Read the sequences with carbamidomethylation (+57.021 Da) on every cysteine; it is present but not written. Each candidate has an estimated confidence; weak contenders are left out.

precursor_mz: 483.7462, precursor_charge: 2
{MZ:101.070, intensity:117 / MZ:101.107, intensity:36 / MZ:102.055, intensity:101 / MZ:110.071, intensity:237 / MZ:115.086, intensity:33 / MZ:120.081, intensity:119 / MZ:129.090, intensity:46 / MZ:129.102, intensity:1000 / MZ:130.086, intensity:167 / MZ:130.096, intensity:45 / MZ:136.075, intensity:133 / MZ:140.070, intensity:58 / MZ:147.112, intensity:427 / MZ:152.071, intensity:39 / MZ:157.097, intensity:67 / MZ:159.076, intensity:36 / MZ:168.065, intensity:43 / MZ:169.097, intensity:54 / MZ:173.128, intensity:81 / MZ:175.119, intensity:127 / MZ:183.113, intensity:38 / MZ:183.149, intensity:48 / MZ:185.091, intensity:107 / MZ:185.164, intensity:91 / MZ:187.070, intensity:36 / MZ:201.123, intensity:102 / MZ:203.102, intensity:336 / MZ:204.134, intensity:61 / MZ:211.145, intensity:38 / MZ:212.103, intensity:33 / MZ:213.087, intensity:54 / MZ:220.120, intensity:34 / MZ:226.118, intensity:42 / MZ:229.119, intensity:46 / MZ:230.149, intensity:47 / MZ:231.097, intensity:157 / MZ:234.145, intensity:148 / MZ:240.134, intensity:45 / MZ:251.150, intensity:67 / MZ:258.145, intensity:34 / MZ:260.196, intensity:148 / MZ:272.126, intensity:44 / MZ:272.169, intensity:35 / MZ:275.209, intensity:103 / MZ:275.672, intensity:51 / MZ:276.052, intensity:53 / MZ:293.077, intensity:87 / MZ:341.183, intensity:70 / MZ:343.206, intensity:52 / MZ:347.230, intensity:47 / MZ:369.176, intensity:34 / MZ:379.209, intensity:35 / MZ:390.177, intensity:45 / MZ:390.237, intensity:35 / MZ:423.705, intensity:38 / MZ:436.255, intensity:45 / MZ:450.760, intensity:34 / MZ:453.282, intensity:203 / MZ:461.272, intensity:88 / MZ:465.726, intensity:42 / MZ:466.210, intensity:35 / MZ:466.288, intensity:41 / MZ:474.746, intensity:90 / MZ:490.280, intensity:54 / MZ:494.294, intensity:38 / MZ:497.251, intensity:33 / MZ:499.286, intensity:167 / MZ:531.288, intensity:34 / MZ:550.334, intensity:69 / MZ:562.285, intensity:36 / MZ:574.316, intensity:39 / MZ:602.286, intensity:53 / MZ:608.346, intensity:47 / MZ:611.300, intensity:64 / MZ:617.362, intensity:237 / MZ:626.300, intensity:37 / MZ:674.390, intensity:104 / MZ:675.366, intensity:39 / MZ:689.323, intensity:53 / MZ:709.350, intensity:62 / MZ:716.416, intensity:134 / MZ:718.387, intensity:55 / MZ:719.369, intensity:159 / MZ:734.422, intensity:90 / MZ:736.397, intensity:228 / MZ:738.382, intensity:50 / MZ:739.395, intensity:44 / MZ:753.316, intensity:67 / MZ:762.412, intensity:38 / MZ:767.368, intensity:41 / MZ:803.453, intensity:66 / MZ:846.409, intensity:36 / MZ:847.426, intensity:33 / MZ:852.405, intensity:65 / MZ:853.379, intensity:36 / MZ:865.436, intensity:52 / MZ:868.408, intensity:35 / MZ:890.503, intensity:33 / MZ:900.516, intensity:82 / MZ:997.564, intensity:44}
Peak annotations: 147.11: y1 +K, 234.15: y2 +S, 347.23: y3 +I, 494.29: y4 +F, 608.35: y5 +N, 736.40: y6 +Q, 865.44: y7 +E, 231.10: b2 +TE, 129.10: y1-H2O, 130.09: y1-NH3, 718.39: y6-H2O, 719.37: y6-NH3, 847.43: y7-H2O, 213.09: b2-H2O, 203.10: a2, 474.75: parent-H2O^2+, 390.18: internal-QNF, 101.07: immonium Q, 101.11: immonium K, 102.06: immonium E, 120.08: immonium F
Rank 1: TEQNFISK - 99%
Molecular formula: C42H67N11O15; Monoisotopic mass: 965.4818 Da; Mass error: -4.1 ppm; Matched intensity: 41%; Neutral mass: 965.478 Da; Order not fixed by the main ion series: none

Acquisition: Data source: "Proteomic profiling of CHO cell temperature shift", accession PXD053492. Sample origin: Cricetulus griseus. Sample conditions: strain: CHO-K1 (monoclonal antibody producing); material: cells; medium: SFM-II; treatment: temperature shift to 31 °C. Protease for the digest: trypsin. The spectra come from Orbitrap Eclipse, and fragmentation was by HCD.